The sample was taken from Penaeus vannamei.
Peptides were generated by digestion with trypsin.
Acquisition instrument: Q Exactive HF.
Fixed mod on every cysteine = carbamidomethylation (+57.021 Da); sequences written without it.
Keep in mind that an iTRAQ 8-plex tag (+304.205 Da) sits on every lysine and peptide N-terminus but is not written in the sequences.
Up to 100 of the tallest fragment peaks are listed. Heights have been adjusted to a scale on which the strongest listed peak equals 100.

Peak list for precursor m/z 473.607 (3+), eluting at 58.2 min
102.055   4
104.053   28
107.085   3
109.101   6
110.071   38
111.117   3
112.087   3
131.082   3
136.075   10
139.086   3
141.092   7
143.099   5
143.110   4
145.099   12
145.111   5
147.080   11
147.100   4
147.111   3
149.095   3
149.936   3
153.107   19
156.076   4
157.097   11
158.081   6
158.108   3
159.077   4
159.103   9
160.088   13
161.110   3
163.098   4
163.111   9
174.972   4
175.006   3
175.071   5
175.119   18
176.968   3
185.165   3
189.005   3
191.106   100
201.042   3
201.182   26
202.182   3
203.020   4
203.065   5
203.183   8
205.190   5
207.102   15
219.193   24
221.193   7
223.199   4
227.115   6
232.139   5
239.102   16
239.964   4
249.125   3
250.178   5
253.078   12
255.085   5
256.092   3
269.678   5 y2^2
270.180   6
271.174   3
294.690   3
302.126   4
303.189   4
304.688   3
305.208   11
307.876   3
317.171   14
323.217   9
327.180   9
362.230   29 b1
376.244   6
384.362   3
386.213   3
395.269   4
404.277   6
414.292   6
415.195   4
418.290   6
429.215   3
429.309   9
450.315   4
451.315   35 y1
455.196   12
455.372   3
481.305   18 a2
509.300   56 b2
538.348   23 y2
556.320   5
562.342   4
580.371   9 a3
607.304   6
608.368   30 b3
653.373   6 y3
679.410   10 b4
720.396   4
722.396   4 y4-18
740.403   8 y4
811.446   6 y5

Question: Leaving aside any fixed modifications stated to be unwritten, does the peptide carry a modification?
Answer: The answer is no.

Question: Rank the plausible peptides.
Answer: GFVASDSK
Estimated confidence: very strong, 99%
Not ruled out: none

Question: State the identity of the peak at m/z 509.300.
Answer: m/z 509.300: b2, the first 2 residues (GF), charge 1+.

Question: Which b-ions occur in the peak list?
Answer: b1, b2, b3 and b4.